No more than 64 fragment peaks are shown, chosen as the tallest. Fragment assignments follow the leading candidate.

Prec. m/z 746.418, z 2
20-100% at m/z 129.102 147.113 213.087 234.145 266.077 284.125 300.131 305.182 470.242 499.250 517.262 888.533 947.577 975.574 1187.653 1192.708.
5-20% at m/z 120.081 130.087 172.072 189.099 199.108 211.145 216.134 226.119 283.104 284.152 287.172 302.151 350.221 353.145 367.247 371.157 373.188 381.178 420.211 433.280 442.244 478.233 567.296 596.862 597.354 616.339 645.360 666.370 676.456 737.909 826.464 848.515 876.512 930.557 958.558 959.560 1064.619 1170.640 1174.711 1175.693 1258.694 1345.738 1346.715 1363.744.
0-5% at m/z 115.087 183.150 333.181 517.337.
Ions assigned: y1 +K (147.113) | y2 +S (234.145) | y3 +A (305.182) | y4 +D (420.211) | y5 +P (517.262) | y6 +V (616.339) | y8 +PL (826.464) | y11 +PLR (1192.708) | y11(2+) (596.862) | b2 +NG (172.072) | b3 +Q (300.131) | b6 +PLR (666.370) | b8 +PL (876.512) | b9 +V (975.574) | b11 +PD (1187.653) | b12 +A (1258.694) | b13 +S (1345.738) | y1-H2O (129.102) | y1-NH3 (130.087) | y2-H2O (216.134) | y3-H2O (287.172) | y5-H2O (499.250) | y11-H2O (1174.711) | y11-NH3 (1175.693) | b3-NH3 (283.104) | b9-NH3 (958.558) | b11-NH3 (1170.640) | a8 (848.515) | a9 (947.577) | precursor-NH3(2+) (737.909) | internal PL-CO (183.150) | internal PL (211.145) | internal PD (213.087) | internal QP (226.119) | internal PDA (284.125) | internal PLR (367.247) | internal PDAS (371.157) | internal PLRPLV (676.456) | b9-NH3 isotope (959.560)
Sequence: NGQPLRPLVPDASK
Assignment confidence: high
Modifications: none
Monoisotopic mass: 1490.8205 Da
Cleavages seen: 9 of 13
Protein: PDZ and LIM domain protein 7 (PDLIM7, Q9NR12)
Order not shown by the fragments: N1-G2, P4-R6, P7-L8

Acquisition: Organism(s): Homo sapiens. The data were collected using HCD fragmentation.